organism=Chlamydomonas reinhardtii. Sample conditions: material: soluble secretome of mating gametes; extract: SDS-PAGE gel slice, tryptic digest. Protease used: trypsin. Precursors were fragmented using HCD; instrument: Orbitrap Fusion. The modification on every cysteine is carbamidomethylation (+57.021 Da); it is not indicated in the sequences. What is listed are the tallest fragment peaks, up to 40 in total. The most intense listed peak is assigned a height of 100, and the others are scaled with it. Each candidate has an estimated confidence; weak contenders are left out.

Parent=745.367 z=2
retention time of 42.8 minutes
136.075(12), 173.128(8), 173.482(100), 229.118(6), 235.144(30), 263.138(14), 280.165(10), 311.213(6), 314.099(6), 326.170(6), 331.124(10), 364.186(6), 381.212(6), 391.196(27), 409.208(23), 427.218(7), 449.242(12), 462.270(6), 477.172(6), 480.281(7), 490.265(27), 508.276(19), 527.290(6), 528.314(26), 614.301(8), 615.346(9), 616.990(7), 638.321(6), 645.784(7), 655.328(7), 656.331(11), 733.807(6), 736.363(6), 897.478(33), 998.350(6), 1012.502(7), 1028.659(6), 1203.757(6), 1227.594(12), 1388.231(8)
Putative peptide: YVTNDPNASPGNLK, 0.90
Calculated mass: 1488.7209 Da
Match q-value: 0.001
Protein match: PPM-type phosphatase domain-containing protein (CHLRE_01g030200v5, A8HQG8)
Residues: 95-108
Measured neutral mass: 1488.719 Da
Residues whose order the peaks leave open: Y1-V2, P6-A8, P10-K14
Peak identities: 136.08: immonium Y | 235.14: a(2) | 263.14: b(2) | 331.12: int. TND | 364.19: b(3) | 449.24: y(9)++ | 528.31: y(5) | 614.30: y(12)++ | 615.35: y(6) | 655.33: y(13)-NH3++ | 736.36: p-H2O++ | 897.48: y(9) | 1012.50: y(10) | 1227.59: y(12)